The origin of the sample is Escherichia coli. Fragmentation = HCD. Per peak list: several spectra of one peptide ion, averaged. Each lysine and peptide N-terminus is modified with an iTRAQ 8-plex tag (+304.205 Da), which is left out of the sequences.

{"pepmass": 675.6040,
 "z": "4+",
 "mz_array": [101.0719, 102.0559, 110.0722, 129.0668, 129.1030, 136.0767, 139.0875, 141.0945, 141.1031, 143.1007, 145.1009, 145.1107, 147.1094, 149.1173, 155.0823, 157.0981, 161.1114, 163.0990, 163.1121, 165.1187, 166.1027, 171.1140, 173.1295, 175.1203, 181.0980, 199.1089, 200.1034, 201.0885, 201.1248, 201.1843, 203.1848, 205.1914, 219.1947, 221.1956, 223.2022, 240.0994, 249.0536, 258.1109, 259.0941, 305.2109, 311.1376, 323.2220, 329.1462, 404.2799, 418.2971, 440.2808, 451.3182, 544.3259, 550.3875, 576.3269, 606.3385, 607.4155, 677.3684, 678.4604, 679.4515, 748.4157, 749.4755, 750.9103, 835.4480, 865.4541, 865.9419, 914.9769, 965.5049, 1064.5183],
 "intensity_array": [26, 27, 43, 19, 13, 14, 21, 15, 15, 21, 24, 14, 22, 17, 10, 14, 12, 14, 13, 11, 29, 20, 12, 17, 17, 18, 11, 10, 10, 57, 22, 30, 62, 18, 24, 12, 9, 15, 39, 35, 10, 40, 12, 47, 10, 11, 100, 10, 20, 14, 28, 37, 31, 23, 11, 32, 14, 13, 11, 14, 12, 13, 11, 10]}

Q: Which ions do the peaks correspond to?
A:
m/z 451.32: y1
m/z 550.39: y2
m/z 607.42: y3
m/z 678.46: y4
m/z 749.48: y5
m/z 404.28: b1
m/z 606.34: b3
m/z 677.37: b4
m/z 748.42: b5
m/z 835.45: b6
m/z 1064.52: b8
m/z 200.10: internal AGA
m/z 258.11: internal DAA
m/z 311.14: internal AEQ-H2O
m/z 329.15: internal AEQ
m/z 101.07: imm. Q
m/z 102.06: imm. E
m/z 305.21: tag ion

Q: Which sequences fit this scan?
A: {"VSDAASNDTESLAGAEQAAGVK": "99%"}

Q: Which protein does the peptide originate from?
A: Periplasmic chaperone PpiD (ppiD, P0ADY1), residues 391 to 412.

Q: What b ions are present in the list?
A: b1, b3, b4, b5, b6 and b8.

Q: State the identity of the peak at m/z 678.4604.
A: Assignment for m/z 678.4604: y4, i.e. the last 4 residues (AGVK), charge 1+.